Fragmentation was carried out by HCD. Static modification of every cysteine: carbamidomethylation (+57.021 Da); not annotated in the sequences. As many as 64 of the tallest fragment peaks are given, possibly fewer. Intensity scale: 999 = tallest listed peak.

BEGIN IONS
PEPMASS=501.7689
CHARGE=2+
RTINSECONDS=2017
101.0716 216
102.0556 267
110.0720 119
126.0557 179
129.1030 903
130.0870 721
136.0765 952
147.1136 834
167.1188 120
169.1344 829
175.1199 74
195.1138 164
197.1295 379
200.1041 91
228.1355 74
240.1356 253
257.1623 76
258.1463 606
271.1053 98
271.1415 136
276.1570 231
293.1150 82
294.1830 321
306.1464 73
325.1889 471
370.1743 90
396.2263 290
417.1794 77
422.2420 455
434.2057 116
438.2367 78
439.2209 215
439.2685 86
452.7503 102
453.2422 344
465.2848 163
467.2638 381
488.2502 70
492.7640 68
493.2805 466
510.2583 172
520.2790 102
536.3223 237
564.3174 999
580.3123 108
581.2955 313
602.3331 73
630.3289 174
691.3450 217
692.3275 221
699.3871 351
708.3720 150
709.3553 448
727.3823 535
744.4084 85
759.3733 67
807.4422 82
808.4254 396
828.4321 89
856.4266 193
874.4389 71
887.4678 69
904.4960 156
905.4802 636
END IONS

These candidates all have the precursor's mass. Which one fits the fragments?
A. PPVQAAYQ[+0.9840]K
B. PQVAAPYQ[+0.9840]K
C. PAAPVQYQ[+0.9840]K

Answer: A (PPVQAAYQ[+0.9840]K).

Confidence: 0.99
Fragment matches: {"101.0716": "immonium Q", "129.1030": "y1-H2O", "130.0870": "y1-NH3", "136.0765": "immonium Y", "147.1136": "y1", "167.1188": "a2", "169.1344": "internal-PV-CO", "195.1138": "b2", "197.1295": "internal-PV", "200.1041": "internal-QA", "228.1355": "internal-VQ", "258.1463": "y2-H2O", "271.1415": "internal-QAA", "276.1570": "y2", "293.1150": "internal-YQ[+0.9840]", "294.1830": "b3", "306.1464": "internal-AAY", "325.1889": "internal-PVQ", "396.2263": "internal-PVQA", "422.2420": "b4", "434.2057": "internal-QAAY", "439.2209": "y3", "453.2422": "y8^2+", "465.2848": "a5", "467.2638": "internal-PVQAA", "492.7640": "precursor-H2O^2+", "493.2805": "b5", "510.2583": "y4", "536.3223": "a6", "564.3174": "b6", "581.2955": "y5", "630.3289": "internal-PVQAAY", "692.3275": "y6-NH3", "699.3871": "a7", "709.3553": "y6", "727.3823": "b7", "808.4254": "y7", "828.4321": "a8", "856.4266": "b8", "905.4802": "y8"}